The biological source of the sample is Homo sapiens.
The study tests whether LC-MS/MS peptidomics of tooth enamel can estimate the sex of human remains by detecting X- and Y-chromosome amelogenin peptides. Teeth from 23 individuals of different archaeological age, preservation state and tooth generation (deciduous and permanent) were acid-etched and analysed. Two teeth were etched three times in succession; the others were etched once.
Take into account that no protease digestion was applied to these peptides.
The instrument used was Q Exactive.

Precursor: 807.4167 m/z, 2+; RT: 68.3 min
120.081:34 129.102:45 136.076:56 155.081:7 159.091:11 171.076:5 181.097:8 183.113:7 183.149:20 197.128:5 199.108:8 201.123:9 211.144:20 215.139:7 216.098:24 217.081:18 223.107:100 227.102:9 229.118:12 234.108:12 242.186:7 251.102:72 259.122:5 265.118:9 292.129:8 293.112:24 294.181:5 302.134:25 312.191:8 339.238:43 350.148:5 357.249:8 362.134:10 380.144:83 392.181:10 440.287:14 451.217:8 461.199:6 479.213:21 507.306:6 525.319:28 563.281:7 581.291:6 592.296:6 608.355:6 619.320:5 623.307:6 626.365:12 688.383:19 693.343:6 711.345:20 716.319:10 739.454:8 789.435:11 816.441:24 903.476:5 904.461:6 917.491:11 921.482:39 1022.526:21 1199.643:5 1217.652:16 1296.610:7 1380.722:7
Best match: SYEVLTPLKWYQS (99%)
Molecular formula: C77H112N16O22
Monoisotopic mass: 1612.8137 Da
Precursor error: +3.2 ppm
Bond coverage: 8 of 12
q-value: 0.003
From protein: Amelogenin, X isoform (AMELX, Q99217)
Location: 32-44
Organism: Homo sapiens
Neutral mass: 1612.819 Da
Ion assignments:
120.081 34 unknown
129.102 45 unknown
136.076 56 imm Y
155.081 7 unknown
159.091 11 imm W
171.076 5 unknown
181.097 8 internal-TP-H2O
183.113 7 unknown
183.149 20 internal-PL-CO
197.128 5 internal-LT-H2O
199.108 8 internal-TP
201.123 9 internal-EV-CO
211.144 20 internal-PL
215.139 7 internal-LT
216.098 24 y2-H2O
217.081 18 y2-NH3
223.107 100 a2
227.102 9 unknown
229.118 12 internal-EV
234.108 12 y2
242.186 7 internal-LK
251.102 72 b2
259.122 5 unknown
265.118 9 internal-YE-CO
292.129 8 internal-YQ
293.112 24 internal-YE
294.181 5 internal-LTP-H2O
302.134 25 unknown
312.191 8 internal-LTP
339.238 43 internal-PLK
350.148 5 internal-WY
357.249 8 unknown
362.134 10 b3-H2O
380.144 83 b3
392.181 10 internal-YEV
440.287 14 internal-TPLK
451.217 8 a4
461.199 6 b4-H2O
479.213 21 b4
507.306 6 unknown
525.319 28 internal-PLKW
563.281 7 unknown
581.291 6 unknown
592.296 6 b5
608.355 6 unknown
619.320 5 unknown
623.307 6 unknown
626.365 12 unknown
688.383 19 internal-PLKWY
693.343 6 b6
711.345 20 y5
716.319 10 unknown
739.454 8 unknown
789.435 11 unknown
816.441 24 internal-PLKWYQ
903.476 5 b8
904.461 6 y7-NH3
917.491 11 unknown
921.482 39 y7
1022.526 21 y8
1199.643 5 b10-H2O
1217.652 16 b10
1296.610 7 unknown
1380.722 7 b11